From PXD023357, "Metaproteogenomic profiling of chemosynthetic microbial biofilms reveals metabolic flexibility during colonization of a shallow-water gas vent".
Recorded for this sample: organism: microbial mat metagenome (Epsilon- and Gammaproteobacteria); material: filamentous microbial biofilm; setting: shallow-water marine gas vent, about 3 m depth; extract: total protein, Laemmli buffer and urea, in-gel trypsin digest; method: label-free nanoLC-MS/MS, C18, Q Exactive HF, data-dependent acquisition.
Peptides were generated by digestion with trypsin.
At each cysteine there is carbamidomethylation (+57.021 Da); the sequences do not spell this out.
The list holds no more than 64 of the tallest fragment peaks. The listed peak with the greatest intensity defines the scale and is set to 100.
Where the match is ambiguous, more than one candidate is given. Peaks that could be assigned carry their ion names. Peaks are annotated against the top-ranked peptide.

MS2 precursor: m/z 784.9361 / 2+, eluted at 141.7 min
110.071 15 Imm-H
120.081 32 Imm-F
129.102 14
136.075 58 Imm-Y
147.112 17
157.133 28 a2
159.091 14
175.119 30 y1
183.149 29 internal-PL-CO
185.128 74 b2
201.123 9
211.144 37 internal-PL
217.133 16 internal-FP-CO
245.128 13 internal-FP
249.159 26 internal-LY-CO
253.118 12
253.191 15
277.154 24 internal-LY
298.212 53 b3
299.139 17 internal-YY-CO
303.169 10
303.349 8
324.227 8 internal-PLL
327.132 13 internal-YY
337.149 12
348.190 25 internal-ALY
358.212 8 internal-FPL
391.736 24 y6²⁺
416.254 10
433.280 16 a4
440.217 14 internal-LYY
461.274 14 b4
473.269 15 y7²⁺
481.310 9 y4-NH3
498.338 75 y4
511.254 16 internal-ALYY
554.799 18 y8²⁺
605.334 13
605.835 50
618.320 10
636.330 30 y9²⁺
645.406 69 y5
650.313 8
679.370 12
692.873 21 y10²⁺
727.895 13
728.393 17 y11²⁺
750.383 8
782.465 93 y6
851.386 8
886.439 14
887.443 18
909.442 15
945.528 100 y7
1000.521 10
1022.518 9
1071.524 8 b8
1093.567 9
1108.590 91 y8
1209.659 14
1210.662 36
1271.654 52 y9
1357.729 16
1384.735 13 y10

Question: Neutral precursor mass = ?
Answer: Using (m/z − 1.00728) × 2, the mass is 1567.858 Da.

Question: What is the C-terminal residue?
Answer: Arginine, written R.

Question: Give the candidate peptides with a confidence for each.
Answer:
- LALYYYHFPLLR: 0.99

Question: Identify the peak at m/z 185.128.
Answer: The ion at m/z 185.128 is b2, corresponding to the first 2 residues (LA), charge 1+.